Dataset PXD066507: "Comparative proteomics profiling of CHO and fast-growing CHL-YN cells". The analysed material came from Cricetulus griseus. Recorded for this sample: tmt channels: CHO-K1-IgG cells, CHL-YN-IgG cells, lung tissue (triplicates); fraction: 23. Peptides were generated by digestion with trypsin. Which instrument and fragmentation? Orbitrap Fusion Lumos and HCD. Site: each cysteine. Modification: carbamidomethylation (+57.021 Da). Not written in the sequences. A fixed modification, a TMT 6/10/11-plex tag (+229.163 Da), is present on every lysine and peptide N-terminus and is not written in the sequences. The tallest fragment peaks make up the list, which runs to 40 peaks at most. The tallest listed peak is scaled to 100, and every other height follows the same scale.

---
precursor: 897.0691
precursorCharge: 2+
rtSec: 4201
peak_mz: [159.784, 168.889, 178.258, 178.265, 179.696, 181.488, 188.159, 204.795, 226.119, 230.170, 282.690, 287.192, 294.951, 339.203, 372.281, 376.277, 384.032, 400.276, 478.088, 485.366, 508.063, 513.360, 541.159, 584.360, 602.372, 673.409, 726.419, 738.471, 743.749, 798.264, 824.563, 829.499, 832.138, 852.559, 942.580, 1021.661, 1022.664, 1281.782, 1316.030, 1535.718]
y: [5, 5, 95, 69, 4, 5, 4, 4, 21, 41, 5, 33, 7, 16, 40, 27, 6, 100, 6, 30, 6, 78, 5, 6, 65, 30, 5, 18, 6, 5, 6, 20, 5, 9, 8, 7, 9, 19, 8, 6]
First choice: GLIPQLIGVAPEK [70%]; GLLPQLLGVAPEK [30%]
Neutral mass: 1792.124 Da
Explained peaks under the best match: y1 +K (376.277), y3 +PE (602.372), y4 +A (673.409), y6 +GV (829.499), y7 +I (942.580), b1 +G (287.192), b2 +L (400.276), b3 +I (513.360), b5 +PQ (738.471), b8 +LIG (1021.661), y3-H2O (584.360), a2 (372.281), a3 (485.366), internal-PQ (226.119), internal-IPQ (339.203), intact tag (230.170)